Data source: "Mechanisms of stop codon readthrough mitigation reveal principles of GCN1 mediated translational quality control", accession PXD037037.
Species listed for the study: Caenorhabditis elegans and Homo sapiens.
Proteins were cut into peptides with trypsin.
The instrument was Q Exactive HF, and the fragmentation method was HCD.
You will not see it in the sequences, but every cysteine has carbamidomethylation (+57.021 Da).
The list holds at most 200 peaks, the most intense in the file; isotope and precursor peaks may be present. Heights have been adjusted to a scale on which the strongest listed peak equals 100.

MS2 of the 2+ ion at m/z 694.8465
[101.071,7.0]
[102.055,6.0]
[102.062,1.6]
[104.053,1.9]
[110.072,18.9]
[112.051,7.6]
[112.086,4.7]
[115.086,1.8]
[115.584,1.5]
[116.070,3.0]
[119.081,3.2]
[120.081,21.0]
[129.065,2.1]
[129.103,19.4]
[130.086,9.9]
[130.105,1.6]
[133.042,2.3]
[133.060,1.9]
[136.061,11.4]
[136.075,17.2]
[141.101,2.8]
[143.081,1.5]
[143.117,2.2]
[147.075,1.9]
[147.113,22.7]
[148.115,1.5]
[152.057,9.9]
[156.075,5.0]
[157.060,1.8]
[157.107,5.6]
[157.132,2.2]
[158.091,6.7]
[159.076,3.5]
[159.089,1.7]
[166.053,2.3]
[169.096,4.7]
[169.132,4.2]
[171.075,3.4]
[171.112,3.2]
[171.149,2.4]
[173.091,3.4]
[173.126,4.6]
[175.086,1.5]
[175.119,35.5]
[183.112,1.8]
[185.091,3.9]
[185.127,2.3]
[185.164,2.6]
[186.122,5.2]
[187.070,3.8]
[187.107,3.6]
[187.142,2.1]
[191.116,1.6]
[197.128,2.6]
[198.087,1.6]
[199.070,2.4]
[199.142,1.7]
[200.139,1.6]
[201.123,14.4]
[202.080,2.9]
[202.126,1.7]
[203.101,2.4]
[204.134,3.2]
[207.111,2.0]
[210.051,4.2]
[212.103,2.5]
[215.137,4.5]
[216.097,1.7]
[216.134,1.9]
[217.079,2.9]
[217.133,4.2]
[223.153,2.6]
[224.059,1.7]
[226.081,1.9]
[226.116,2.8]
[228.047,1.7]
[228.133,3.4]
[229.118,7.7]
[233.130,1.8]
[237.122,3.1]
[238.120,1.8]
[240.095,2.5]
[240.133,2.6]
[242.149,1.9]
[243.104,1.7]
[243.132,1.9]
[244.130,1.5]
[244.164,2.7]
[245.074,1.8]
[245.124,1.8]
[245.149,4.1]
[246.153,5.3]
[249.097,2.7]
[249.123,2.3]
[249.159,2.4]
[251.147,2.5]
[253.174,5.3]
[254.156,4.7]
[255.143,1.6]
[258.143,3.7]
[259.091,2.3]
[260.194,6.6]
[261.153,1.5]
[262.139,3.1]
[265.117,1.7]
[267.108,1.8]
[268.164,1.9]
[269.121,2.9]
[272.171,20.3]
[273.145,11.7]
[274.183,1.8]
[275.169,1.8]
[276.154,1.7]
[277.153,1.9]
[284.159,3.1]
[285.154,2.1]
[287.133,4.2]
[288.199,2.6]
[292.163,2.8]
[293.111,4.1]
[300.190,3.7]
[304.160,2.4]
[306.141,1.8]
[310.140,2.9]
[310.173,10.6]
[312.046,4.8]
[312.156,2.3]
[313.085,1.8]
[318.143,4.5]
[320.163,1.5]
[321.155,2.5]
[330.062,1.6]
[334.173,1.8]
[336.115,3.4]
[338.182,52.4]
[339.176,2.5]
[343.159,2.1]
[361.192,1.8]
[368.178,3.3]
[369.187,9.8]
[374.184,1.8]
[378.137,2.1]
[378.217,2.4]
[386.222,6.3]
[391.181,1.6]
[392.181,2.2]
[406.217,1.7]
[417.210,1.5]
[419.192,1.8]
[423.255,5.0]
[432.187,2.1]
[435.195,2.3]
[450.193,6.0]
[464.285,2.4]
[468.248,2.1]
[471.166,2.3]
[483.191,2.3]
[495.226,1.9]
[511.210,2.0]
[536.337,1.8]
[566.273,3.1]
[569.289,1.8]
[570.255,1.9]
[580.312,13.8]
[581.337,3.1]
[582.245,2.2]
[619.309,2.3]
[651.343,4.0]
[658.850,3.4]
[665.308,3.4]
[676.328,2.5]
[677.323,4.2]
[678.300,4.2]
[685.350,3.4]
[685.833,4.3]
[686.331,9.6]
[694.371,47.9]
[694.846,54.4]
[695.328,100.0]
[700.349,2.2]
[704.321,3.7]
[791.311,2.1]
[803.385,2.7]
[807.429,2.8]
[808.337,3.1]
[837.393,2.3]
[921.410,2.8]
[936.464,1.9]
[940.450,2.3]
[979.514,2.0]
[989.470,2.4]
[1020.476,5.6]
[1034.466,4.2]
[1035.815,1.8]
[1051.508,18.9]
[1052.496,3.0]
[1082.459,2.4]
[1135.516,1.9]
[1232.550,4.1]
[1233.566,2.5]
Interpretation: RPDVIPEEDYR
Match confidence: 99%
Chemical formula: C60H93N17O21
Calculated mass: 1387.6732 Da
Mass error: +3.8 ppm
Matched intensity: 25%
Bonds covered: 8 of 10
Source protein: Zinc transporter ZIP11 (zipt-11, P91354)
Location: 157-167
Residues whose order the peaks leave open: R1-P2, P6-E7
Peak assignments: 694.846 = parent++, 338.182 = y2, 175.119 = y1, 1051.508 = b9, 136.075 = immonium Y, 369.187 = b3, 686.331 = parent-NH3++, 158.091 = y1-NH3, 102.055 = immonium E, 157.107 = y1-H2O, 254.156 = b2, 112.086 = immonium R-NH3, 685.833 = parent-H2O++, 1034.466 = b9-NH3, 581.337 = b5, 808.337 = y6, 921.410 = y7, 807.429 = b7, 321.155 = y2-NH3, 435.195 = y3-H2O, 312.156 = internal PDV, 582.245 = y4, 791.311 = y6-NH3, 468.248 = b4, 1135.516 = y9, 936.464 = b8